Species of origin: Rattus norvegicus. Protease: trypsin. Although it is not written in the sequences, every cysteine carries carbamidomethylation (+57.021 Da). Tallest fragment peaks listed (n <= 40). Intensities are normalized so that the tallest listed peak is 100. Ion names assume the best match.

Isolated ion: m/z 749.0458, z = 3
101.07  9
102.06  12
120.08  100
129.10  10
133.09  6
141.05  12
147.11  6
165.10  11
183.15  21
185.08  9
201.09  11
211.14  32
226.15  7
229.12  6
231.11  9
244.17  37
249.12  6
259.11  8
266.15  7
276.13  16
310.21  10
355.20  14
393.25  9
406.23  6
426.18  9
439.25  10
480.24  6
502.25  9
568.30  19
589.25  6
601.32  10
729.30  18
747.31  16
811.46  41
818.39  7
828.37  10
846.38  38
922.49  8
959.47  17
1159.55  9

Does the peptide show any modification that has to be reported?
No, there is none to report.

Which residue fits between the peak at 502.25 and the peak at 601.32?
gap=99.07; residue=valine (V); residue mass=99.07

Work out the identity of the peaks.
imm Q	101.07
imm E	102.06
imm F	120.08
y1-H2O	129.10
y1	147.11
internal-PL-CO	183.15
internal-AE	201.09
internal-PL	211.14
y2-H2O	226.15
internal-VE	229.12
y2	244.17
b3	266.15
internal-FQ	276.13
internal-PLV	310.21
y3-H2O	355.20
y7^2	406.23
b4	426.18
internal-PLVE	439.25
y4	502.25
internal-PLVEE	568.30
b5	589.25
y5	601.32
b7-H2O	729.30
b7	747.31
y7	811.46
a8	818.39
b8-H2O	828.37
b8	846.38
y8-NH3	922.49
b9	959.47
b11	1159.55

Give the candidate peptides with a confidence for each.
{"PPACYGTVLAEFQPLVEEPK": 0.99}

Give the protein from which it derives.
Albumin (Alb, P02770), residues 390 to 409.